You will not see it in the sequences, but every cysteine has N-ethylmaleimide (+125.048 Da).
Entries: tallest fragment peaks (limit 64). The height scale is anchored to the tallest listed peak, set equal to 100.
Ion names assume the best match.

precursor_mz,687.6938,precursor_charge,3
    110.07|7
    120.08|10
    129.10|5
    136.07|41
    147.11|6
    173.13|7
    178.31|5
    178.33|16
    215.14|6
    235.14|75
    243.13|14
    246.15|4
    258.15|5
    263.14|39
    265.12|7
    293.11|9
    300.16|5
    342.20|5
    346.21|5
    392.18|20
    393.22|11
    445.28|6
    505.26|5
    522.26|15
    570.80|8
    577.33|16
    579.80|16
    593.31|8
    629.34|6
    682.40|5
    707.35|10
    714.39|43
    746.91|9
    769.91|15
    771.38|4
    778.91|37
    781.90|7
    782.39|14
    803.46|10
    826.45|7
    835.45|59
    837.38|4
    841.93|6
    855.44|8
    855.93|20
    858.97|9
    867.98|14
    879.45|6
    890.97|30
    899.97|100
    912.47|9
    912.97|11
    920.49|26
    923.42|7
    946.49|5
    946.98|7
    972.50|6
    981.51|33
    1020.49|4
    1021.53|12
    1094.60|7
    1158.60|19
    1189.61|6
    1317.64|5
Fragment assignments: 147.11: y1 +K; 577.33: y5; 920.49: y8 +PM(ox)V; 1021.53: y9 +T; 1158.60: y10 +H; 579.80: y10++; 629.34: y11++ +V; 714.39: y13++ +GL; 778.91: y14++ +E; 835.45: y15++ +L; 899.97: y16++ +E; 981.51: y17++ +Y; 263.14: b2 +VY; 392.18: b3 +E; 505.26: b4 +L; 129.10: y1-H2O; 1094.60: y10-CH4SO; 570.80: y10-H2O++; 746.91: y14-CH4SO++; 769.91: y14-H2O++; 803.46: y15-CH4SO++; 826.45: y15-H2O++; 867.98: y16-CH4SO++; 890.97: y16-H2O++; 972.50: y17-H2O++; 782.39: b14-H2O++; 855.93: b15-H2O++; 235.14: a2; 215.14: internal EL-CO; 243.13: internal EL; 265.12: internal YE-CO; 293.11: internal YE; 300.16: internal LEG; 110.07: imm. H; 120.08: imm. F; 136.07: imm. Y
Candidate peptides:
1) VYELEGLVHTPM(ox)VPFSVK (99%)
Modifications: oxidation on M12; Elemental formula: C96H149N21O27S; Mass error: -2.8 ppm; Share of listed intensity explained: 79%; Bond coverage: 11 of 17; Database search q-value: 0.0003; Measured neutral mass: 2060.060 Da; Order taken from the database: G6-L7, P11-V13, P14-V17
Looks chimeric with: VALEHGVTMIHPGYGFLSENAEFAR [z=4] - 246.15: y2; 393.22: y3; 522.26: y4; 593.31: y5; 707.35: y6; 923.42: y8

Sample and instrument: The study covers Yarrowia lipolytica and Rhodotorula toruloides. Sample conditions: strain: IFO0880; material: cells; method: label-free data-dependent acquisition, Orbitrap Fusion Lumos. Proteins were cut into peptides with trypsin. Fragmented by HCD.